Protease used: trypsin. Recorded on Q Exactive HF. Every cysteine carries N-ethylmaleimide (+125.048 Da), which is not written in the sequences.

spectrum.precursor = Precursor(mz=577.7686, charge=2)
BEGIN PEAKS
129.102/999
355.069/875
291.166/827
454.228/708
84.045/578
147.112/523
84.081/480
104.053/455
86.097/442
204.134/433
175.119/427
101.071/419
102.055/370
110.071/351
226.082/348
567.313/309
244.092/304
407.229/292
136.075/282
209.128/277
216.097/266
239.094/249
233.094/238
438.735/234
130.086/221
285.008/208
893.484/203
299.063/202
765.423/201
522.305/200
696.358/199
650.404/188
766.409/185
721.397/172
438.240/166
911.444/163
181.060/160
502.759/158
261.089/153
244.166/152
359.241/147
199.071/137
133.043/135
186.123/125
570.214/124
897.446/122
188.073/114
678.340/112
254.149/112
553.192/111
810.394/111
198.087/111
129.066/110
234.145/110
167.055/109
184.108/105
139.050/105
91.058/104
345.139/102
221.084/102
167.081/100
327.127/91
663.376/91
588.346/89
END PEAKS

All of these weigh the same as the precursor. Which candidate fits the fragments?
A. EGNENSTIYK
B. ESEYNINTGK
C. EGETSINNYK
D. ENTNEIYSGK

Best fit: D
Count the b and y ions that match: 1 for A, 2 for B, 1 for C and 10 for D.

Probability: 0.99
Fragment ions: 147.112 = y1, 204.134 = y2, 291.166 = y3, 454.228 = y4, 567.313 = y5, 696.358 = y6, 810.394 = y7, 911.444 = y8, 244.092 = b2, 345.139 = b3, 129.102 = y1-H2O, 130.086 = y1-NH3, 186.123 = y2-H2O, 678.340 = y6-H2O, 226.082 = b2-H2O, 327.127 = b3-H2O, 570.214 = b5-H2O, 102.055 = a1, 216.097 = a2, 84.045 = imm. E-H2O, 84.081 = imm. K-NH3, 86.097 = imm. L/I, 136.075 = imm. Y
Another precursor seems to contribute: MEQDKYALR, 2+, precursor 577.29. Ions: 175.119 = y1, 261.089 = b2, 359.241 = y3, 522.305 = y4, 765.423 = y6, 893.484 = y7